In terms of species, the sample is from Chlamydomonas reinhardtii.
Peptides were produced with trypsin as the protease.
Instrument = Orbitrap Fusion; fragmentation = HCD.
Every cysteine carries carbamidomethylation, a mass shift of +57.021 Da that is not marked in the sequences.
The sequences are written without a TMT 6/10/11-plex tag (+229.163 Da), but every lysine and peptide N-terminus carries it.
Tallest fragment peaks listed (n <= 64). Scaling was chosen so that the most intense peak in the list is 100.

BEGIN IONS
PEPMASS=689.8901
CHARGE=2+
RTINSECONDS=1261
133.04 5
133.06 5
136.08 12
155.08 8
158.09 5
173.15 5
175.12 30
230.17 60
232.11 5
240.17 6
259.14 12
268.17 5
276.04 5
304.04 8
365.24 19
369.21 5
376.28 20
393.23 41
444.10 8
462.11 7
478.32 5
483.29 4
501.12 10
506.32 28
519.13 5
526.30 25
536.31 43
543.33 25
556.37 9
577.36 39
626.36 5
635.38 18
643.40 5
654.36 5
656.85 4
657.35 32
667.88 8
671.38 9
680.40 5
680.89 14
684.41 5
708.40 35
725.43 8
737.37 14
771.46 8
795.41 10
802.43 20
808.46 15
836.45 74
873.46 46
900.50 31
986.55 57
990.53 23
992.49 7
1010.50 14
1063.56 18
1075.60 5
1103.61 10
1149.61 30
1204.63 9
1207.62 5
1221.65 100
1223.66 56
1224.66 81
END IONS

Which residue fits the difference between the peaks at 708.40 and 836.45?
Delta = 128.05; match: glutamine (Q) (residue mass 128.06).

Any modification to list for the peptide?
No reportable modification.

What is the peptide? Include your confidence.
YLAMQPGITR
Match probability: 0.99

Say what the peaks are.
- 136.08: imm(Y)
- 155.08: PG internal
- 158.09: y1-17
- 175.12: y1
- 230.17: cleaved tag
- 259.14: y2-17
- 268.17: PGI internal
- 365.24: a1
- 369.21: PGIT internal
- 393.23: b1
- 478.32: a2
- 506.32: b2
- 526.30: y5-17
- 543.33: y5
- 577.36: b3
- 654.36: y6-17
- 671.38: y6
- 680.40: a4
- 680.89: parent-18^2
- 708.40: b4
- 802.43: y7
- 808.46: a5
- 836.45: b5
- 873.46: y8
- 986.55: y9
- 990.53: b7
- 1103.61: b8

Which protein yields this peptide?
Ferroxidase-like protein (FOX1, Q8LL91), residues 123 to 132.